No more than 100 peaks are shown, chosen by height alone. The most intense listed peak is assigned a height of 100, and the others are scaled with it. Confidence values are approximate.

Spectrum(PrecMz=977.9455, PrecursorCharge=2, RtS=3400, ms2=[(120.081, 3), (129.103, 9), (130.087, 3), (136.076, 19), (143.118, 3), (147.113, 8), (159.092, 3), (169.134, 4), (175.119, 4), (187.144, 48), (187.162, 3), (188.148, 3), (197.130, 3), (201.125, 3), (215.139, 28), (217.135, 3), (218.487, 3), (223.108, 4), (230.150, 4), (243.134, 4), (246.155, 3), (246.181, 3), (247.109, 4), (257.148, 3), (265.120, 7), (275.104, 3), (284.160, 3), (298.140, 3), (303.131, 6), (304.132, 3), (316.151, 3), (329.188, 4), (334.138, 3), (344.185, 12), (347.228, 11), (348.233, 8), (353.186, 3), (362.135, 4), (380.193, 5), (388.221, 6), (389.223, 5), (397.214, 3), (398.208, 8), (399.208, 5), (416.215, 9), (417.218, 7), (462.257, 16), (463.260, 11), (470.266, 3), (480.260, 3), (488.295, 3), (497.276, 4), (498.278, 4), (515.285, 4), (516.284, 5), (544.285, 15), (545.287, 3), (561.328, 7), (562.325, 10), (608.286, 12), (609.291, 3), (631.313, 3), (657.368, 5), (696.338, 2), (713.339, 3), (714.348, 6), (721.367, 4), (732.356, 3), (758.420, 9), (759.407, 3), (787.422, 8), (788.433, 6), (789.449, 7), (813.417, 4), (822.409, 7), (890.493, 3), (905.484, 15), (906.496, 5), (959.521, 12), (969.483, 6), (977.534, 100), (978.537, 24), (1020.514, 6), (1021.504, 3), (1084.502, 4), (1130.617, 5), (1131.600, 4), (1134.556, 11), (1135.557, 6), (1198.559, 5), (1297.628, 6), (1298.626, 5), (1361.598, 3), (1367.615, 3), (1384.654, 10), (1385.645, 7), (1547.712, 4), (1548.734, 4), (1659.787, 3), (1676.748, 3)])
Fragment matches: {"175.119": "y1 +R", "246.155": "y2 +A", "608.286": "y5 +SQM(+15.99)", "721.367": "y6 +I", "822.409": "y7 +T", "969.483": "y8 +F", "1084.502": "y9 +D", "1198.559": "y10 +N", "1361.598": "y11 +Y", "215.139": "b2 +TL", "344.185": "b3 +E", "544.285": "y5-CH4SO", "657.368": "y6-CH4SO", "758.420": "y7-CH4SO", "905.484": "y8-CH4SO", "1020.514": "y9-CH4SO", "1134.556": "y10-CH4SO", "1384.654": "y12-CH4SO", "1547.712": "y13-CH4SO", "1676.748": "y14-CH4SO", "197.130": "b2-H2O", "187.144": "a2", "120.081": "Imm-F", "136.076": "Imm-Y", "188.148": "a2 isotope", "545.287": "y5-CH4SO isotope", "609.291": "y5 isotope", "1135.557": "y10-CH4SO isotope"}
Candidates, best first:
- TLEYSYNDFTISQM(+15.99)AR	99%
Modified residues: oxidation on M14
Monoisotopic mass: 1953.8778 Da
Precursor mass error: -0.7 ppm
Bonds covered: 11 of 15
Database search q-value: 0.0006
Residues the ladder does not order: T1-L2, Y4-S5, S12-M14

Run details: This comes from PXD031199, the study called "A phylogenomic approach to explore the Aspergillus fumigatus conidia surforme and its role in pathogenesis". Experimental condition: material: conidial surface peptides (trypsin shaving); medium: potato dextrose agar. The sample was digested using trypsin. MS instrument: Q Exactive HF.